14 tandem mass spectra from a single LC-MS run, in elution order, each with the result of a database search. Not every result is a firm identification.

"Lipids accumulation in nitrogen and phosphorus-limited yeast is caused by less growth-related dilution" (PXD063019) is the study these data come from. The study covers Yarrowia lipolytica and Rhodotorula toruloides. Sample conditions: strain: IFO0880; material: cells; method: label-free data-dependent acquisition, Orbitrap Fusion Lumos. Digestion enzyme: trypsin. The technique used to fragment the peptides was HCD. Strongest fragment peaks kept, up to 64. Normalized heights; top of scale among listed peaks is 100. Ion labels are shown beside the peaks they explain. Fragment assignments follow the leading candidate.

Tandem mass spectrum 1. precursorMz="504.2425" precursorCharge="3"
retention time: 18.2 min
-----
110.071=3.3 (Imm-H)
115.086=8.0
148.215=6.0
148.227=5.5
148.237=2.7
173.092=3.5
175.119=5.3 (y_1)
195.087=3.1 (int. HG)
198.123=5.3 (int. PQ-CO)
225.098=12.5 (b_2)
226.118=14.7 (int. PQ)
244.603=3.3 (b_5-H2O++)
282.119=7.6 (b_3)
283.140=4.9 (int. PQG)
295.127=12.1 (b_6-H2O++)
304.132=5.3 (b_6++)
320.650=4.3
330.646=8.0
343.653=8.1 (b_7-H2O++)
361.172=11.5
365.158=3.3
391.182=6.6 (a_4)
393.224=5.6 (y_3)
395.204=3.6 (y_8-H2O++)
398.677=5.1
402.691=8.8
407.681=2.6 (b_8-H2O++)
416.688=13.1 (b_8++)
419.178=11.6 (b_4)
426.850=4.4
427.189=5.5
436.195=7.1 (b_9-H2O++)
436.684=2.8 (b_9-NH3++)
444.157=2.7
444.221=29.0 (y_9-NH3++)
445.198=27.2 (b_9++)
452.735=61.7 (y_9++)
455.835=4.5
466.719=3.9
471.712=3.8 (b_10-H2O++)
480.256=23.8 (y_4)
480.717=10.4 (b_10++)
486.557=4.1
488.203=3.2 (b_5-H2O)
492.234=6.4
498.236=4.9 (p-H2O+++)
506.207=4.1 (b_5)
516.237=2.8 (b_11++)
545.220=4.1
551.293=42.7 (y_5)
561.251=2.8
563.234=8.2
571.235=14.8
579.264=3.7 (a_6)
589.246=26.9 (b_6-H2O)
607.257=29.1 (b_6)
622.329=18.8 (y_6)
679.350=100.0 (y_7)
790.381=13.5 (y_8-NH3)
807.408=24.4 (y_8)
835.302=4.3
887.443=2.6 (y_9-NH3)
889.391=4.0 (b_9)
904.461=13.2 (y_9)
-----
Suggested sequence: SHGHSTPQGAASFAR
Confidence in the match: 0.99
Competing matches: -
PTMs: none
Molecular formula: C63H95N23O21
Mass error: -1.1 ppm
Bond coverage: 12 of 14
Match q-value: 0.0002
Protein: Beta-lactamase-like protein (FGENESH: predicted gene_2.3, A0A0K3C7Z1)
Protein positions: 338-352

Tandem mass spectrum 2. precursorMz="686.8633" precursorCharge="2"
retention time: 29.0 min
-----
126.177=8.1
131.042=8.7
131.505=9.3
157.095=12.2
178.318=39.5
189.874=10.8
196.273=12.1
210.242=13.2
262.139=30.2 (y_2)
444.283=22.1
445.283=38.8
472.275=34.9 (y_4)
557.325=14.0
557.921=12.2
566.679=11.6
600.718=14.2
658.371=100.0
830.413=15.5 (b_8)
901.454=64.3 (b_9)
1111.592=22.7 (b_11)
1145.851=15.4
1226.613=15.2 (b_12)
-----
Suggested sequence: YVRPGEGAAPLDK
Confidence in the match: 0.90
Competing matches: -
PTMs: none
Molecular formula: C61H97N17O19
Mass error: -1.9 ppm
Bond coverage: 4 of 12
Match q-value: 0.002

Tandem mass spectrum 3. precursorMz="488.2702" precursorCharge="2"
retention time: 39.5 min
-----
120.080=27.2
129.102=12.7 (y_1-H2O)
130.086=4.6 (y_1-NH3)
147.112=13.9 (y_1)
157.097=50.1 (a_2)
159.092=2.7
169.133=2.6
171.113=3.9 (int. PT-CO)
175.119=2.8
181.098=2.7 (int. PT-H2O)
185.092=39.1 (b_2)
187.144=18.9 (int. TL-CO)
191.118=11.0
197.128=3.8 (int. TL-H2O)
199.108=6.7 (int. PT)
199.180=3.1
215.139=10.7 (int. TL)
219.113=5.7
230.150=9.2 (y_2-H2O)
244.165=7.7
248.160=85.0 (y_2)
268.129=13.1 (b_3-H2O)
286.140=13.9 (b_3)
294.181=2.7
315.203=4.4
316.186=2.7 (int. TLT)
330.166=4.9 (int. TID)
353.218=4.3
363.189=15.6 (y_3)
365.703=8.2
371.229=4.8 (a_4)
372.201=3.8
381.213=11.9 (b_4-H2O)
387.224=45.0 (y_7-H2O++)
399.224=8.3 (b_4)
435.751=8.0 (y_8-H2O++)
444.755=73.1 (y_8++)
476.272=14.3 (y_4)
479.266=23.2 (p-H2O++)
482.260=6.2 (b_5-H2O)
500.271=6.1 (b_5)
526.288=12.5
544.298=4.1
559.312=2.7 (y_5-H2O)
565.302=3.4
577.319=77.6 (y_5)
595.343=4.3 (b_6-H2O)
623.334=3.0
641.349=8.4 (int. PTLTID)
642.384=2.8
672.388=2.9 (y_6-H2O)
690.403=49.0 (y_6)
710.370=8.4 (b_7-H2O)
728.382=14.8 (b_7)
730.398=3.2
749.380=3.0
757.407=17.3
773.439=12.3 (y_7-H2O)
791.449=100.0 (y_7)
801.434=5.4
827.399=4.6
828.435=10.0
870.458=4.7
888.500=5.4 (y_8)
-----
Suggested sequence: SPTLTIDTK
Confidence in the match: 0.99
Competing matches: -
PTMs: none
Molecular formula: C42H74N10O16
Mass error: -2.6 ppm
Bond coverage: 8 of 8
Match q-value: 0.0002
Protein: BY PROTMAP: gi|647398251|emb|CDR41975.1| RHTO0S06e08416g2_1 [Rhodosporidium toruloides] (FGENESH: predicted gene_3.517, A0A0K3CCC4)
Protein positions: 688-696

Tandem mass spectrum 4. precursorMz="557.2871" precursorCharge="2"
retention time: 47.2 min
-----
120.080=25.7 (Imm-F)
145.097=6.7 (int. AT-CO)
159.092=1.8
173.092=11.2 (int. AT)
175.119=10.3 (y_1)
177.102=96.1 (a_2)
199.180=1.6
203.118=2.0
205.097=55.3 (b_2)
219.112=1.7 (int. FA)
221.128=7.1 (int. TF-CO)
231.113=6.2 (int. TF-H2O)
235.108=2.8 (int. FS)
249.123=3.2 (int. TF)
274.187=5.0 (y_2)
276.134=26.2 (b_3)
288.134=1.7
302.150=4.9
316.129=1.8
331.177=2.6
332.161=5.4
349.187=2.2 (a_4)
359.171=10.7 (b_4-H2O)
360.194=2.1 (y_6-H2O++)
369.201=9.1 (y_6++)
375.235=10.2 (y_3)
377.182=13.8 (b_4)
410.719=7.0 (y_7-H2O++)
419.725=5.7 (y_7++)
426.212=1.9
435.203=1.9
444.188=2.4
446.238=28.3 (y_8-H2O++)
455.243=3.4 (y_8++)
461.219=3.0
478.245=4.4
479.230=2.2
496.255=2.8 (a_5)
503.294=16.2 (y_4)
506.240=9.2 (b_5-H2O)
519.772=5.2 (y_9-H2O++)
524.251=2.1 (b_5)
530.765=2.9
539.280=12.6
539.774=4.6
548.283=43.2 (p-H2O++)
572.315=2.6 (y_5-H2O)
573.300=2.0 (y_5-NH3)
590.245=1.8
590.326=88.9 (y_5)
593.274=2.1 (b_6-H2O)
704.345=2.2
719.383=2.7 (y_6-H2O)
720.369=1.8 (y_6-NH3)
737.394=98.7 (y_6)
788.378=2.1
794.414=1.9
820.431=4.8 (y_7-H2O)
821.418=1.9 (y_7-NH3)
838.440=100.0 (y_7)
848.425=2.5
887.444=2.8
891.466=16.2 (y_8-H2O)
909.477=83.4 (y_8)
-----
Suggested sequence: GFATFSQTVR
Confidence in the match: 0.99
Competing matches: -
PTMs: none
Molecular formula: C50H76N14O15
Mass error: -1.6 ppm
Bond coverage: 8 of 9
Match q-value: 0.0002

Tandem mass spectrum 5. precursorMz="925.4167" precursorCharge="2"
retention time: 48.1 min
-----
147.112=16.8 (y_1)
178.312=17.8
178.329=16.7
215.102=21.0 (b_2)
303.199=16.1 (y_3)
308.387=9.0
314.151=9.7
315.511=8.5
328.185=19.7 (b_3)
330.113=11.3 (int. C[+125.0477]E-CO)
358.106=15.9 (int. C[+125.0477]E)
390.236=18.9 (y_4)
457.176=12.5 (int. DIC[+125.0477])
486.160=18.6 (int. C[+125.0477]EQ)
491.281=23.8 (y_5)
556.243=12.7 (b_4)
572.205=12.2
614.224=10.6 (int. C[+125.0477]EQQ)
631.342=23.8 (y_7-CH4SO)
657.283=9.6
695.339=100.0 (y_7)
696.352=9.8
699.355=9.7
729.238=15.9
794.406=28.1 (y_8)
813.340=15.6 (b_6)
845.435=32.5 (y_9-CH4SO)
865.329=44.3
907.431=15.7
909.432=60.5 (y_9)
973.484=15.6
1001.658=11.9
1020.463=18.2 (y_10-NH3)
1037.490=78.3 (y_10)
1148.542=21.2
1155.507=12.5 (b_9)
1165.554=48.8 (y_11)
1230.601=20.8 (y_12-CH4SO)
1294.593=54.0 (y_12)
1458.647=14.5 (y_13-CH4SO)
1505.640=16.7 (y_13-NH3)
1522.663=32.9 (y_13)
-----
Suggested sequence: VDIC[+125.0477]EQQDVGM[+15.9949]TSGVK
Confidence in the match: 0.99
Competing matches: -
PTMs: N-ethylmaleimide on C4 and oxidation on M11
Molecular formula: C75H124N20O30S2
Mass error: -2.4 ppm
Bond coverage: 12 of 15
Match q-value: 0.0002
Protein: RHTO0S11e00144g1_1 (FGENESH: predicted gene_3.3, A0A061B646)
Protein positions: 58-73

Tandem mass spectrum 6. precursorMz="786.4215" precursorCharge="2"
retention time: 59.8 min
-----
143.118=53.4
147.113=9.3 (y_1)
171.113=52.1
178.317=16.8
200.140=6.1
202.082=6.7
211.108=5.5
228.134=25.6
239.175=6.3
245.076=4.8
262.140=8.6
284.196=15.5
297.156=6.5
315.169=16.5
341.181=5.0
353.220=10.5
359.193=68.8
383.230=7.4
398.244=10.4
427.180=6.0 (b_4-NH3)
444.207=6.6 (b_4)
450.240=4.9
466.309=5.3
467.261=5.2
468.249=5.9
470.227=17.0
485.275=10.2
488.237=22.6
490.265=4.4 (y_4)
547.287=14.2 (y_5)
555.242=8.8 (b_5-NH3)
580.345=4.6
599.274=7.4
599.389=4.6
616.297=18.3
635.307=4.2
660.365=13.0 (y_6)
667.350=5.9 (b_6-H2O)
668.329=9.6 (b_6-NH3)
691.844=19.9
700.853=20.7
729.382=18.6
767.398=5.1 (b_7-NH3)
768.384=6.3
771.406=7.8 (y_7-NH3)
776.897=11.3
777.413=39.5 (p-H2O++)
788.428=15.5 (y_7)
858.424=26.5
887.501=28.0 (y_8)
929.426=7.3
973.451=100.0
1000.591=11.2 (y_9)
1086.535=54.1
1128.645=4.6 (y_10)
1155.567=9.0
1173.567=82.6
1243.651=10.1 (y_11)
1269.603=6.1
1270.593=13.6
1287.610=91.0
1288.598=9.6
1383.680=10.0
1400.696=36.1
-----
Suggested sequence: QSLDQIVQLGSQQK
Confidence in the match: 0.99
Competing matches: -
PTMs: none
Molecular formula: C66H114N20O24
Mass error: -1.9 ppm
Bond coverage: 9 of 13
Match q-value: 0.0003
Probable co-eluting peptide: AVLNSLDELQEPDK, 2+, precursor 785.90. Ions: b_2 at 171.113 | y_2 at 262.140 | b_3 at 284.196 | y_3 at 359.193 | b_4 at 398.244 | b_5 at 485.275 | y_4 at 488.237 | y_5 at 616.297 | y_6 at 729.382 | y_7 at 858.424 | y_8 at 973.451 | y_9 at 1086.535 | y_10 at 1173.567 | y_11 at 1287.610 | y_12 at 1400.696

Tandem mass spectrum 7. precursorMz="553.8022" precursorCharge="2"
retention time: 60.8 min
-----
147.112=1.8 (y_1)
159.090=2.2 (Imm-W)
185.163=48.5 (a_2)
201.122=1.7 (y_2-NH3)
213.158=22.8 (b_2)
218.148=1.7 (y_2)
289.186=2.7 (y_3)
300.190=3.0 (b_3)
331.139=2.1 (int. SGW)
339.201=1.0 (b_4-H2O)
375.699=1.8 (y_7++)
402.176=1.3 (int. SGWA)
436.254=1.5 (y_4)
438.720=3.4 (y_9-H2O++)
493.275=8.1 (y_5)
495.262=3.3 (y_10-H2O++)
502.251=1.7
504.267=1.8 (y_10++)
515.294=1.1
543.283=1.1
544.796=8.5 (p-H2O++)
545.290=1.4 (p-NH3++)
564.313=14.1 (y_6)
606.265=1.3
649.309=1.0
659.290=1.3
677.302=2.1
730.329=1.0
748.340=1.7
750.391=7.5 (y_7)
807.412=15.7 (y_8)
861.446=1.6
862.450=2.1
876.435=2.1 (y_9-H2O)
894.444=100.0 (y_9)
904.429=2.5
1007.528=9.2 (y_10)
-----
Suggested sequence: VLSGWAGFAAK
Confidence in the match: 0.99
Competing matches: -
PTMs: none
Molecular formula: C53H79N13O13
Mass error: -2.0 ppm
Bond coverage: 10 of 10
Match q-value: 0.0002

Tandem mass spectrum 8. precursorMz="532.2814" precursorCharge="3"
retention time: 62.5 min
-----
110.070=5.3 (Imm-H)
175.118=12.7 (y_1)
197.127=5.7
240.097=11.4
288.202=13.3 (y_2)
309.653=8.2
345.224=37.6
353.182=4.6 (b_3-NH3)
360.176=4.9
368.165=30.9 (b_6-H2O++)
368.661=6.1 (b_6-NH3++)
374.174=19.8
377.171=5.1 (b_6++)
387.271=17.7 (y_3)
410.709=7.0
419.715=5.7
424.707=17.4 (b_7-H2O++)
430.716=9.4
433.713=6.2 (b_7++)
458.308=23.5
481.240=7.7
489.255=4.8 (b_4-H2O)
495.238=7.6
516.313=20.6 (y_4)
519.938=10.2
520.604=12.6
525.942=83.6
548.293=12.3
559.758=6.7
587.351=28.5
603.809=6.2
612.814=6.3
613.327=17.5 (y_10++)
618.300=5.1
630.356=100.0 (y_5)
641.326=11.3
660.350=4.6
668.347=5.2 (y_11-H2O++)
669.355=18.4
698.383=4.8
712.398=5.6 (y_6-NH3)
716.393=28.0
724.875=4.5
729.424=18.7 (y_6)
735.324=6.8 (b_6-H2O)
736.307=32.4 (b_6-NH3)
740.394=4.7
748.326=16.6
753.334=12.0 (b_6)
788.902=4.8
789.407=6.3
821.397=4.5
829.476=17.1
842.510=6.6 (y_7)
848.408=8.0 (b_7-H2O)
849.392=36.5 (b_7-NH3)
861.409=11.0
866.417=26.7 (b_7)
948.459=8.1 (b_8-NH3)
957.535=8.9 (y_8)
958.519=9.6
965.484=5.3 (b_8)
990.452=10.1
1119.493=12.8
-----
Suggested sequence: QLQHMDLVNEVIR
Confidence in the match: 0.99
Competing matches: -
PTMs: none
Molecular formula: C68H115N21O21S
Mass error: -4.6 ppm
Bond coverage: 9 of 12
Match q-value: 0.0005
Probable co-eluting peptide: QQLEHELEEIGIR, 3+, precursor 531.94. Ions: y_3 at 345.224 | y_4 at 458.308 | y_5 at 587.351 | y_6 at 716.393 | y_7 at 829.476 | y_8 at 958.519

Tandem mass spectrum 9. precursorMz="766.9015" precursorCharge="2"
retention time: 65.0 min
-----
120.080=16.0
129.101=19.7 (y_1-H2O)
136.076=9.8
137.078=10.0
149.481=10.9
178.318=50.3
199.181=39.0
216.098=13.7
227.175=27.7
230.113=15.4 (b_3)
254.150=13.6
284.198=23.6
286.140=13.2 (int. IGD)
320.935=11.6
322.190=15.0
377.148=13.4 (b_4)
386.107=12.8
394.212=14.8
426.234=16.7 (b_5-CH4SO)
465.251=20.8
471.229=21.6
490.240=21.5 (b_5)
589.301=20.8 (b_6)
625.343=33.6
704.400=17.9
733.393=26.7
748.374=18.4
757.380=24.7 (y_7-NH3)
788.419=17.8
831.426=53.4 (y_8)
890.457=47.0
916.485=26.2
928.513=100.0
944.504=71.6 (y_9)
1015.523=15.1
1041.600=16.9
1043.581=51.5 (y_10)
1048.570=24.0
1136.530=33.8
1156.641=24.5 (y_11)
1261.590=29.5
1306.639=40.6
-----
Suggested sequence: SAAM[+15.9949]LVIGDEVLNGK
Confidence in the match: 0.90
Competing matches: -
PTMs: oxidation on M4
Molecular formula: C65H113N17O23S
Mass error: -2.1 ppm
Bond coverage: 5 of 14
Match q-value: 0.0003

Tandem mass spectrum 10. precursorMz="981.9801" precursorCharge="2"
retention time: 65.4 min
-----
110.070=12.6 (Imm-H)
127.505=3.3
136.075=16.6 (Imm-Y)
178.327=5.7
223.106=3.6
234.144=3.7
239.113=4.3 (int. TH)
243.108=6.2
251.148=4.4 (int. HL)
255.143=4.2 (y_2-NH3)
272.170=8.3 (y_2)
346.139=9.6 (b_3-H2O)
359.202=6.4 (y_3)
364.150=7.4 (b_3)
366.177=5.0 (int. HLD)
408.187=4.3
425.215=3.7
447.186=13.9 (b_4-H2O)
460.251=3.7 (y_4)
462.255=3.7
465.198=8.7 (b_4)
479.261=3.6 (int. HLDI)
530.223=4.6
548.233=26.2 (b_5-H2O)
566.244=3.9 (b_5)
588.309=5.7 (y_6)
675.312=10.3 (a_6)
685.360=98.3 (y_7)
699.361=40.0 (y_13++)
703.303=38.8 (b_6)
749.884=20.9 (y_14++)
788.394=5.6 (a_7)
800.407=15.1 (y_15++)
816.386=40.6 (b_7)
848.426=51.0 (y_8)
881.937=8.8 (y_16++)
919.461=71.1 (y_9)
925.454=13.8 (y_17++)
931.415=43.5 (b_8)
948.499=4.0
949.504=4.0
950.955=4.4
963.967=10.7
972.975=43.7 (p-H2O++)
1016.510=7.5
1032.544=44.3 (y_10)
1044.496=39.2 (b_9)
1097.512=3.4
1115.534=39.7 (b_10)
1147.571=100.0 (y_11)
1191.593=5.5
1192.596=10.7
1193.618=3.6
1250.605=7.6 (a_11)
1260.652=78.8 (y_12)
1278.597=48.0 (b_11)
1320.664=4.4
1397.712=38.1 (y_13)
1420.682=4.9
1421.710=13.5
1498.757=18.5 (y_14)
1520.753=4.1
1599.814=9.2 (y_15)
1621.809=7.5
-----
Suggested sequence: [+42.0106]-ASYTTHLDIAYPGATSPR
Confidence in the match: 0.99
Competing matches: -
PTMs: acetylation on the N-terminus
Molecular formula: C87H131N23O29
Mass error: -1.4 ppm
Bond coverage: 15 of 17
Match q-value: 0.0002
Probable co-eluting peptide: ANGVTVTQGWTTANVLDSK, 2+, precursor 981.50. Ions: y_2 at 234.144 | b_3 at 243.108 | y_4 at 462.255 | y_9 at 948.499 | y_11 at 1191.593

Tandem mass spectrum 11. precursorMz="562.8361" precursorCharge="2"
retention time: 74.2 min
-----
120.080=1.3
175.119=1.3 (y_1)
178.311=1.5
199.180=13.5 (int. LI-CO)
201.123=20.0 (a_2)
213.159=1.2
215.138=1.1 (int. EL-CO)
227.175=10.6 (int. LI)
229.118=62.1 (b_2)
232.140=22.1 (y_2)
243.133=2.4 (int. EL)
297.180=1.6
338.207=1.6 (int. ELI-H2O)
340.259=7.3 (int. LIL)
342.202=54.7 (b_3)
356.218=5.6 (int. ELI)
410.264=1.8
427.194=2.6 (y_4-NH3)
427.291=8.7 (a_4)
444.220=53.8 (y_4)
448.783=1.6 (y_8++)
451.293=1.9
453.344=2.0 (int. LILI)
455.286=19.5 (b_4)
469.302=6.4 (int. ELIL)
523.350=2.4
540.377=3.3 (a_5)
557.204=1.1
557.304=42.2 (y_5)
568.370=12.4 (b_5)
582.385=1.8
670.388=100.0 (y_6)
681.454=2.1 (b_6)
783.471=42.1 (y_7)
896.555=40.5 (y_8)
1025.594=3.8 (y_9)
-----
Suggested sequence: VELILIPDGR
Confidence in the match: 0.99
Competing matches: -
PTMs: none
Molecular formula: C51H89N13O15
Mass error: -2.2 ppm
Bond coverage: 8 of 9
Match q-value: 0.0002

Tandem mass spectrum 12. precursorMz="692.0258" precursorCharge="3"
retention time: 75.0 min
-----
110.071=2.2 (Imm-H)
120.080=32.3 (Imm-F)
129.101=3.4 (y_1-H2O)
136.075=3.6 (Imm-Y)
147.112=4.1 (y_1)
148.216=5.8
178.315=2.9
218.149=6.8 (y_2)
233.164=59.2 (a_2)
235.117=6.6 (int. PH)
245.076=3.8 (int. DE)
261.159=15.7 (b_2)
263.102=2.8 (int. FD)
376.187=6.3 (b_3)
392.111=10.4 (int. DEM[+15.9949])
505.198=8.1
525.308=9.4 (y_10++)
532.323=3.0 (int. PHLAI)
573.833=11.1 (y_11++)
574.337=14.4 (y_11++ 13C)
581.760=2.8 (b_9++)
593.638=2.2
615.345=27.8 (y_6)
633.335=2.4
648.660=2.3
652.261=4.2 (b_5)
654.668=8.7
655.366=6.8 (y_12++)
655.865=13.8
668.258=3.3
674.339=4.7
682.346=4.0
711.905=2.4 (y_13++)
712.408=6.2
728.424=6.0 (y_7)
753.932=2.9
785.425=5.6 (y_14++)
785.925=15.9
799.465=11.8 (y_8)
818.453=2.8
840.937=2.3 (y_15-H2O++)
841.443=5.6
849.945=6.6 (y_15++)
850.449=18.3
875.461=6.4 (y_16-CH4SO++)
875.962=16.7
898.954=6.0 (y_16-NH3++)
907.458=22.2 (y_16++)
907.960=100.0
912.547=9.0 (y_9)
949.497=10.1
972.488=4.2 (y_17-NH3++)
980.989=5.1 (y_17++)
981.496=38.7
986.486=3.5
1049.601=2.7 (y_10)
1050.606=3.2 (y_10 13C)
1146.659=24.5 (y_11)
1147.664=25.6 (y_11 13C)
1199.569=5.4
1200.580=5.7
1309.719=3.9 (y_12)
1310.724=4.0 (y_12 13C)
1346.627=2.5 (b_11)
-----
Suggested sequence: LFDEM[+15.9949]IYPHLAIPNSVAK
Confidence in the match: 0.99
Competing matches: -
PTMs: oxidation on M5
Molecular formula: C96H148N22O27S
Mass error: -2.4 ppm
Bond coverage: 14 of 17
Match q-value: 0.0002

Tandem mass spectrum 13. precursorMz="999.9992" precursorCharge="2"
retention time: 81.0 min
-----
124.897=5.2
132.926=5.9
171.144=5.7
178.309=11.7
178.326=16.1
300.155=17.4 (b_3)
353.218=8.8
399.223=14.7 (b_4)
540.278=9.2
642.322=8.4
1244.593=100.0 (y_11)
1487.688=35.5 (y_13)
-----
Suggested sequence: EGLVIGWPAQQANMDELK
Confidence in the match: 0.60
Competing matches: another sequence or form (prob. 0.40)

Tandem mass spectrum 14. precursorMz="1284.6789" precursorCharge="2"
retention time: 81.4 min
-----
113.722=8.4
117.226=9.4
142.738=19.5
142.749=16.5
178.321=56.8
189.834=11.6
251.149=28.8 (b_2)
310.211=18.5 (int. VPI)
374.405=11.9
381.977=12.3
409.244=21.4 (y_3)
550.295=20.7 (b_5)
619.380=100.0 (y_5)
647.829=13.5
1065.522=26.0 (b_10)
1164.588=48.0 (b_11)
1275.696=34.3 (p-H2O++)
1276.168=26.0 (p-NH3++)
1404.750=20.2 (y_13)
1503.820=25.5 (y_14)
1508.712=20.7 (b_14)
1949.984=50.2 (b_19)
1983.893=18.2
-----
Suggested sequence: HLEGLSGEEIVNTELATGVPIVYK
Confidence in the match: 0.90
Competing matches: -
PTMs: none
Molecular formula: C115H186N28O38
Mass error: -2.0 ppm
Bond coverage: 7 of 23
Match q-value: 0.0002